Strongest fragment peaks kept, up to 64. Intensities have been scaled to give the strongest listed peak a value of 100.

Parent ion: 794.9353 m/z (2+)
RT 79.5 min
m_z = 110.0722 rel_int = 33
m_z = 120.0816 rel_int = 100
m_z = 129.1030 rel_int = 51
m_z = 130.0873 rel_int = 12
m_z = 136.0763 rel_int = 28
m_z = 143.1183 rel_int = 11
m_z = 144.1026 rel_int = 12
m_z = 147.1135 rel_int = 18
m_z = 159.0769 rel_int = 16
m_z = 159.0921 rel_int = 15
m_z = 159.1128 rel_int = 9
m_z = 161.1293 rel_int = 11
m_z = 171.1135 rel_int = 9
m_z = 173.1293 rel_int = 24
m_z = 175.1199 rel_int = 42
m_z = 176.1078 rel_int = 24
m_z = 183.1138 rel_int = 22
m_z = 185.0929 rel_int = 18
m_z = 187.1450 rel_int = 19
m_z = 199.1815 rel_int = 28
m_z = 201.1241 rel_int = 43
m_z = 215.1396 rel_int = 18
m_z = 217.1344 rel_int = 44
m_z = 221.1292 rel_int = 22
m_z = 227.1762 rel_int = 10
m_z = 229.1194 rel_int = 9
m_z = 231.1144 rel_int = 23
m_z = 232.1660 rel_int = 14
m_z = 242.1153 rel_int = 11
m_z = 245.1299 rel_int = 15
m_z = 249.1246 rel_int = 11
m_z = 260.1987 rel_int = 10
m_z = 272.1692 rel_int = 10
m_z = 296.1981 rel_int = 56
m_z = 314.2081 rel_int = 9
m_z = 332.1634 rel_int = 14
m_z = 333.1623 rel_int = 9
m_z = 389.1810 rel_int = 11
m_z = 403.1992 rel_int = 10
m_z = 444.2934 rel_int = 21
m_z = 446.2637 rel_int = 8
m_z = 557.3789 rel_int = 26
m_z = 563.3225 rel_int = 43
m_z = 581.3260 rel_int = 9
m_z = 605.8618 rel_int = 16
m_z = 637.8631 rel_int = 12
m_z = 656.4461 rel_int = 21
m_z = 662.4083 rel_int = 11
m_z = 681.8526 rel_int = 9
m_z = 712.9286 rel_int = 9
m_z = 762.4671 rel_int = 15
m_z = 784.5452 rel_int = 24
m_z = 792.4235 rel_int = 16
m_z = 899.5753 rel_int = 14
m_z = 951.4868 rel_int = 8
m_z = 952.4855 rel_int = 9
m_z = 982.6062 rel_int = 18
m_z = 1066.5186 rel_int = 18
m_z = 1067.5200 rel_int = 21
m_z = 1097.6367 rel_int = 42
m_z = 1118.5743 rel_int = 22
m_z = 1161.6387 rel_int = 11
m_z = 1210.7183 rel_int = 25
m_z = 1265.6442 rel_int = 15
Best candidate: LLPFGSSAQIEGEIK
Confidence in the match: 90%
Alternative assignments: n/a
Modified residues: none
Elemental formula: C72H117N17O23
Calculated monoisotopic mass: 1587.8508 Da
Intensity explained: 22%
Bonds covered: 6 of 14
Protein match: Uncharacterized protein (KsCSTR_06110, Q1PZY2)
Location: 278-292
Residues whose order the peaks leave open: G5-E11, G12-E13
Fragment matches: y1 at 147.1135; y2 at 260.1987; y4 at 446.2637; y11 at 1118.5743; y12 at 1265.6442; y13^2 at 681.8526; b2 at 227.1762; y1-18 at 129.1030; y1-17 at 130.0873; a2 at 199.1815; imm F at 120.0816
Probable second peptide in the scan: VTILDM(ox)DKVLGLVR, charge 2, m/z 794.46; its peaks: y1 at 175.1199; b2 at 201.1241; b3 at 314.2081; y4 at 444.2934; y5 at 557.3789; y6 at 656.4461; y7 at 784.5452; y8 at 899.5753; y10 at 1161.6387

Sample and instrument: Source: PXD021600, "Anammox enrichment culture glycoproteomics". Organisms in this study: Candidatus Kuenenia stuttgartensis and Candidatus Brocadia sapporoensis. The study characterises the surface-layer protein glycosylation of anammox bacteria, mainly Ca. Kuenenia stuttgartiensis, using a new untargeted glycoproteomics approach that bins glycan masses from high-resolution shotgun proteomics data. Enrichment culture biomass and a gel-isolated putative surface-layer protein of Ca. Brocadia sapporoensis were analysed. Conditions of this sample: material: enrichment culture biomass. Proteins were digested with trypsin. Acquisition details: instrument Q Exactive, fragmentation HCD.